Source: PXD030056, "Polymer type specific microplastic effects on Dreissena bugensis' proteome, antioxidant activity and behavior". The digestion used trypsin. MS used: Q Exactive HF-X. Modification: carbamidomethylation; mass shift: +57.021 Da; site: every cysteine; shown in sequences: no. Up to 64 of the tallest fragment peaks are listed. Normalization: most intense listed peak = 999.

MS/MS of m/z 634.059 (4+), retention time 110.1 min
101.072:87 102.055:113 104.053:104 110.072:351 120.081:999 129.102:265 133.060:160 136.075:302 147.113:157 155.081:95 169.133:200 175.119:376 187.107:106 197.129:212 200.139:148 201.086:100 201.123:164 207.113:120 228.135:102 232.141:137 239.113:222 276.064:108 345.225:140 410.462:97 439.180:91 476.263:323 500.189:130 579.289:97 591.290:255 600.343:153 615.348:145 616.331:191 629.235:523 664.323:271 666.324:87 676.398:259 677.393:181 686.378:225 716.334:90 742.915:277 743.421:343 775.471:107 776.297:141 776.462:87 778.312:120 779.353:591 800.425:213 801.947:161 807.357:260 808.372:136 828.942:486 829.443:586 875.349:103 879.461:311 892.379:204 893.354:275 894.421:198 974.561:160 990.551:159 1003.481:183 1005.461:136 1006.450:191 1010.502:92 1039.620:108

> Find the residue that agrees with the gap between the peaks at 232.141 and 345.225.
The residue mass of leucine or isoleucine (L/I) is 113.084, which matches the gap of 113.084.

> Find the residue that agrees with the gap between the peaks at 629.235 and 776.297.
The gap comes to 147.062. The residue that fits is phenylalanine (F), residue mass 147.068.

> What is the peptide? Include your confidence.
HTTCEFTGDILRVPVSEDMLGR
Confidence: 0.99
Close rivals: n/a

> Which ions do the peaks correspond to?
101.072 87 ?
102.055 113 imm. E
104.053 104 imm. M
110.072 351 imm. H
120.081 999 imm. F
129.102 265 ?
133.060 160 ?
136.075 302 ?
147.113 157 ?
155.081 95 ?
169.133 200 int. VP-CO
175.119 376 y1
187.107 106 int. VS
197.129 212 int. VP
200.139 148 ?
201.086 100 ?
201.123 164 ?
207.113 120 ?
228.135 102 ?
232.141 137 y2
239.113 222 b2
276.064 108 ?
345.225 140 y3
410.462 97 ?
439.180 91 b7^2
476.263 323 y4
500.189 130 b4
579.289 97 ?
591.290 255 y5
600.343 153 ?
615.348 145 ?
616.331 191 ?
629.235 523 b5
664.323 271 ?
666.324 87 ?
676.398 259 ?
677.393 181 ?
686.378 225 y12^2
716.334 90 b12^2
742.915 277 y13^2
743.421 343 y13^2 M+1
775.471 107 ?
776.297 141 b6
776.462 87 ?
778.312 120 ?
779.353 591 ?
800.425 213 y14^2
801.947 161 ?
807.357 260 y7
808.372 136 ?
828.942 486 y15^2
829.443 586 y15^2 M+1
875.349 103 ?
879.461 311 y16^2
892.379 204 ?
893.354 275 ?
894.421 198 ?
974.561 160 ?
990.551 159 ?
1003.481 183 y9
1005.461 136 ?
1006.450 191 ?
1010.502 92 ?
1039.620 108 ?

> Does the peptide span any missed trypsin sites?
The missed-cleavage count is 1, with no cut after R12.

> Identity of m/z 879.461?
The peak at m/z 879.461 belongs to y16^2, i.e. the last 16 residues (TGDILRVPVSEDMLGR), charge 2+.